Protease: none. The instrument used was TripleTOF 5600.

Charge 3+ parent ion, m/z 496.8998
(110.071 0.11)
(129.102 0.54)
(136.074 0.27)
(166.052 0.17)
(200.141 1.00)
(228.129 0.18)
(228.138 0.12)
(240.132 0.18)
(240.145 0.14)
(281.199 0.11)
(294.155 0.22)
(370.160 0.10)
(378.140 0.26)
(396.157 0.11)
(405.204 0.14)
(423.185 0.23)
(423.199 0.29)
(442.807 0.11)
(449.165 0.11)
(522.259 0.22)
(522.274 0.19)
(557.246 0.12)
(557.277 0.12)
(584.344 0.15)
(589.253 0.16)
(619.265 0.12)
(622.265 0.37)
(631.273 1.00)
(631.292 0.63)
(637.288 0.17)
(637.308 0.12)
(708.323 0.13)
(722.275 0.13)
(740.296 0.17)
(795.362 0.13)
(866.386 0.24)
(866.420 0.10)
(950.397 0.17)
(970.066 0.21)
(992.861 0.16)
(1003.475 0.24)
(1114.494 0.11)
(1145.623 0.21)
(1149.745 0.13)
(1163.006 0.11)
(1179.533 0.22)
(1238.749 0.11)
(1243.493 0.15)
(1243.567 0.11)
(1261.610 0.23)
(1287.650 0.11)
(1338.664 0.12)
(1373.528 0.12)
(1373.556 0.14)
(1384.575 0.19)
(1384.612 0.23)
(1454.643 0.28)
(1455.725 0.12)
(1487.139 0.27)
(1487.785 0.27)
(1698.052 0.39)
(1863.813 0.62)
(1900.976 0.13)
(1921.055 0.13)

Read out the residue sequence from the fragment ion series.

The neutral mass calculated from the precursor m/z 496.8998 and charge 3+ is 1487.678 Da.

In the y series, reading runs from the C-terminus and begins at water plus a proton (19.018):
y1 166.052: +147.034 = M(+15.99)
y2 294.155: +128.103 = K
y3 423.185: +129.030 = E
y4 522.259: +99.074 = V
y5 637.288: +115.029 = D
y6 708.323: +71.035 = A
y7 795.362: +87.039 = S
y8 866.386: +71.024 = A
Delta mass, final y ion to intact peptide (MH+): 622.30 = unidentified residues

What the steps support is <gap 622.30>ASADVEKM[Oxidation]; they leave the rest open.

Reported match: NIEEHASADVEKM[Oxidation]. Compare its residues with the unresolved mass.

622.30 = NIEEH (calculated 622.271)
The peptide's calculated mass is 1487.656 Da.

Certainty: 90%
Peak labels: a2 200.141, y11++ 631.273, y11-H2O++ 622.265, int EEH-H2O 378.140, y9 1003.475, y8 866.386, y3 423.185, y4 522.259, y2 294.155, b9-NH3 950.397, y5 637.288, y1 166.052, b11-H2O++ 589.253, y11-H2O 1243.493, y7 795.362, y6 708.323, y5-H2O 619.265, b2 228.138, int EEH 396.157, y10-H2O 1114.494, Imm-H 110.071